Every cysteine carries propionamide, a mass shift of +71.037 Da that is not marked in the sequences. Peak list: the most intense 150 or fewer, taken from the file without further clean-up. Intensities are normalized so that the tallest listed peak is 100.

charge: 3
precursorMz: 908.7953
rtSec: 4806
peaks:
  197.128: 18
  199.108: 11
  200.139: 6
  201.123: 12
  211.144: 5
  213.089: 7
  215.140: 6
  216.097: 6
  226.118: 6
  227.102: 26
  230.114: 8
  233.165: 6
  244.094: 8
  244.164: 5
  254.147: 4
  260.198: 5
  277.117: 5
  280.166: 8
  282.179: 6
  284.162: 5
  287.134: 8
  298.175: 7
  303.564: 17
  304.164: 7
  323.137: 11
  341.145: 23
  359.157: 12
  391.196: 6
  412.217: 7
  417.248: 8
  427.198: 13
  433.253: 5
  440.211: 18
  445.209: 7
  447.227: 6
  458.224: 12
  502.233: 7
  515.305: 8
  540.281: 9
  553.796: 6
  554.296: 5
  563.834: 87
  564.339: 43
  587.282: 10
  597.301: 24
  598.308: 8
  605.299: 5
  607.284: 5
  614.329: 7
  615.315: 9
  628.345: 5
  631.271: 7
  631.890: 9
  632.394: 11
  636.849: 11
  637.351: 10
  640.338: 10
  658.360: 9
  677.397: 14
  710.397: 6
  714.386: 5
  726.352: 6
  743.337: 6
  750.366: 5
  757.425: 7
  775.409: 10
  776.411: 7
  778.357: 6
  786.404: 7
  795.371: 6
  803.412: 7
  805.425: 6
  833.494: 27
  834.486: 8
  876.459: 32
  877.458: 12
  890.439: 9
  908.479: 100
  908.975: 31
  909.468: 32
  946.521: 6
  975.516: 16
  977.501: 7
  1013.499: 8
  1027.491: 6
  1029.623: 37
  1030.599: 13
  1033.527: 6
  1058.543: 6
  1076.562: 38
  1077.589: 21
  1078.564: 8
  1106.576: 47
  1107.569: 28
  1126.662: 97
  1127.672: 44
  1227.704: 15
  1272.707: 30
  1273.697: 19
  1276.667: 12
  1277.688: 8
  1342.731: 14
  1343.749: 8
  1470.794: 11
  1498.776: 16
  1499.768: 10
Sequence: ETQVFYSITGQGADTPPVGVFIIER (fairly high, 90%)
Modifications: none; Precursor mass error: -6.1 ppm; Cleavages seen: 12 of 24; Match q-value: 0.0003; From protein: Cadherin-1 (CDH1, A6QLC4); Location: 185-209; Organism: Bos taurus; Measured neutral mass: 2723.364 Da
Annotated peaks: b2-H2O at 213.089; internal GAD at 244.094; y2-NH3 at 287.134; y2 at 304.164; b3-H2O at 341.145; b3 at 359.157; y3 at 417.248; b4-H2O at 440.211; b4 at 458.224; y9^2 at 515.305; y10^2 at 563.834; y10^2+i at 564.339; b5-H2O at 587.282; b5 at 605.299; y5 at 677.397; y7 at 833.494; y9 at 1029.623; y10 at 1126.662; y10+i at 1127.672; y11 at 1227.704; y12 at 1342.731; y14 at 1470.794

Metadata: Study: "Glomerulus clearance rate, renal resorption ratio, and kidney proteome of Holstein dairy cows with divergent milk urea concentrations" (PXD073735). The sample was taken from Bos taurus. Peptides were generated by digestion with trypsin. The instrument was Q Exactive HF.